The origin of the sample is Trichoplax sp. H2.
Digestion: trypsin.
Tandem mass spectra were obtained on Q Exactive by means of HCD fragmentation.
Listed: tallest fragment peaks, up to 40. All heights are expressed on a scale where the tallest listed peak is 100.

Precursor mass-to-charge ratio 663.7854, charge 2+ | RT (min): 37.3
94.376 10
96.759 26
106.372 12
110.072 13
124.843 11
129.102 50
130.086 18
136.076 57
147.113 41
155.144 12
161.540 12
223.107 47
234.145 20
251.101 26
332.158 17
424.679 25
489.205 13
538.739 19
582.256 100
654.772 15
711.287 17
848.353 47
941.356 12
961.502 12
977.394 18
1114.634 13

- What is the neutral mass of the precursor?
  Take the m/z, subtract 1.00728, multiply what remains by 2, and you get 1325.556 Da.

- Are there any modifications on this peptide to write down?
  Yes, carbamidomethylation on C7.

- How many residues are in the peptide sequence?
  Residues: 11.

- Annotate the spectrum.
  147.113 (y1), 234.145 (y2), 582.256 (y5), 711.287 (y6), 848.353 (y7), 424.679 (y7^2+), 977.394 (y8), 489.205 (y8^2+), 538.739 (y9^2+), 251.101 (b2), 129.102 (y1-H2O), 130.086 (y1-NH3), 332.158 (b3-H2O), 223.107 (a2), 654.772 (precursor-H2O^2+), 110.072 (immonium H), 136.076 (immonium Y)

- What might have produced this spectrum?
  - YSVEHEC[Carbamidomethyl]TSSK - 0.99